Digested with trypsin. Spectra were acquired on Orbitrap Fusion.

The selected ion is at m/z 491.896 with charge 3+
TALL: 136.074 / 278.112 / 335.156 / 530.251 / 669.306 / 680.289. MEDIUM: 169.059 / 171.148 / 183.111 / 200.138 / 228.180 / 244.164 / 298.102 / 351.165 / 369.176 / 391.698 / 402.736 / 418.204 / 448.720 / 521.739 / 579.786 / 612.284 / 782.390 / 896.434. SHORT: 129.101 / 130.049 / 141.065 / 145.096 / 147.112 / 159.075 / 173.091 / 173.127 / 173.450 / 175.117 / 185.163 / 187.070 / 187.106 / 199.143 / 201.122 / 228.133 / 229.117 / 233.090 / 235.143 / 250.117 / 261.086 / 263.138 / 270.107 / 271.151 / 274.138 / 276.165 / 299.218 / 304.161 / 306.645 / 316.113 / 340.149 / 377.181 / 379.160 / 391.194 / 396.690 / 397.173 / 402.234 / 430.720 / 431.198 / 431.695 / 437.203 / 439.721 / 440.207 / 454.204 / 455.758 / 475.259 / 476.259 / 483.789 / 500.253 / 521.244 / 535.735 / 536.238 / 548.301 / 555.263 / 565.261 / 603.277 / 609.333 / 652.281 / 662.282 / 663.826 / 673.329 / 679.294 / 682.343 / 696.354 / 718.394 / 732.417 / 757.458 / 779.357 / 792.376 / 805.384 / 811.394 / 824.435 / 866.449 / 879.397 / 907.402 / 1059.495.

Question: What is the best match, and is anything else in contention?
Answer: EGEVYNIGGHNER
Est. probability: 99%
Competing matches: n/a

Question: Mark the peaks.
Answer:
  669.306 y6
  530.251 y9++
  278.112 internal YN
  136.074 immonium Y
  335.156 y6++
  448.720 y8++
  782.390 y7
  391.698 y7++
  298.102 b3-H2O
  200.138 internal NI-CO
  169.059 b2-H2O
  896.434 y8
  521.739 y9-NH3++
  612.284 y5
  579.786 y10++
  418.204 y3
  397.173 b4-H2O
  235.143 internal VY-CO
  175.117 y1
  440.207 y8-NH3++
  377.181 internal VYN
  555.263 y4
  187.070 b2
  228.133 internal NI
  306.645 y5++
  201.122 internal EV-CO
  263.138 internal VY
  316.113 b3
  250.117 internal YN-CO
  652.281 y6-NH3
  1059.495 y9
  159.075 a2
  521.244 y9-H2O++
  879.397 y8-NH3
  304.161 y2
  391.194 internal YNI
  229.117 internal EV